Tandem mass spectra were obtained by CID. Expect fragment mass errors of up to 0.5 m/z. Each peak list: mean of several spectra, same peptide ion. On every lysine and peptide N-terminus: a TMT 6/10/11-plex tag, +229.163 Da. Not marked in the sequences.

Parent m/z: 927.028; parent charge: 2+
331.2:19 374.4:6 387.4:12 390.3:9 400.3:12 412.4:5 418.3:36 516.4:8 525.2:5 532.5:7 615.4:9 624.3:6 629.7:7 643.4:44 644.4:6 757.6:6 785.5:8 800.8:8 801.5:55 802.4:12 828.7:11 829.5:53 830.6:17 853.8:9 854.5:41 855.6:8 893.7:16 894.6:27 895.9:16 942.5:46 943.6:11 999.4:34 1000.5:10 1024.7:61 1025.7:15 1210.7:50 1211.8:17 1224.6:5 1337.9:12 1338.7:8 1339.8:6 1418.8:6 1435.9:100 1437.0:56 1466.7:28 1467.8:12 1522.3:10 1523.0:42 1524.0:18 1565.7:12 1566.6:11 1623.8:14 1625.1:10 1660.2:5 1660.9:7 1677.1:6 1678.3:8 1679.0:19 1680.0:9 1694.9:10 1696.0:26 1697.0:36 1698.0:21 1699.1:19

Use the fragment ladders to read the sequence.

The precursor ion at m/z 927.028 carries charge 2+, so its neutral mass is 1852.041 Da.

From a start of water plus a proton (19.018), the y ions read from the C-terminal end:
y(n) 387.4: +368.4 = a gap that this step does not resolve
y(n) 516.4: +129.0 = E
y(n) 757.6: +241.2 = a gap that may be L/I + Q (this step gives no order)
y(n) 854.5: +96.9 = P
y(n) 1024.7: +170.2 = a gap that may be A + V, or G + L/I (this step gives no order)
y(n) 1210.7: +186.0 = W
y(n) 1435.9: +225.2 = a gap that may be P + Q (this step gives no order)
y(n) 1523.0: +87.1 = S
The gap from the last y ion to the whole peptide (MH+) is 330.0, which corresponds to T with the terminal +229.16

b ions: N-terminus first, starting mass one proton (1.007):
b1 331.2: +330.2 = T with the terminal +229.16
b2 418.3: +87.1 = S
b4 643.4: +225.1 = a gap that may be P + Q (this step gives no order)
b5 829.5: +186.1 = W
b6 942.5: +113.0 = L/I
b7 999.4: +56.9 = G
b9 1224.6: +225.2 = a gap that may be P + Q (this step gives no order)
b10 1337.9: +113.3 = L/I
b11 1466.7: +128.8 = E
b12 1565.7: +99.0 = V
b13 1679.0: +113.3 = L/I
What remains between the final b ion and the whole peptide (MH+, less water)? 156.0 = R

Given the precursor mass, the b ion at 1224.6 and the y ion at 757.6 break bonds that are 128.1 apart: Q

Result: TS[225.1]WLGPQLEVLR, incomplete where a mass is shown. Mass does not tell L from I, so L stands for either.

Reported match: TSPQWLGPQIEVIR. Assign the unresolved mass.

The gap of 225.1 is PQ, calculated 225.111.
Its calculated mass is 1852.041 Da, and the precursor gives 1852.041.

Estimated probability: 0.99
Peak labels: 387.4 y3 | 516.4 y4 | 757.6 y6 | 854.5 y7 | 1024.7 y9 | 1210.7 y10 | 1435.9 y12 | 1523.0 y13 | 331.2 b1 | 418.3 b2 | 643.4 b4 | 829.5 b5 | 942.5 b6 | 999.4 b7 | 1224.6 b9 | 1337.9 b10 | 1466.7 b11 | 1565.7 b12 | 1679.0 b13 | 894.6 y8-NH3 | 1418.8 y12-NH3 | 400.3 b2-H2O | 1660.9 b13-H2O | 390.3 a2 | 615.4 a4 | 801.5 a5 | 644.4 b4 13C | 830.6 b5 13C | 855.6 y7 13C | 943.6 b6 13C | 1000.5 b7 13C | 1025.7 y9 13C | 1211.8 y10 13C | 1437.0 y12 13C | 1467.8 b11 13C | 1524.0 y13 13C | 1566.6 b12 13C | 1680.0 b13 13C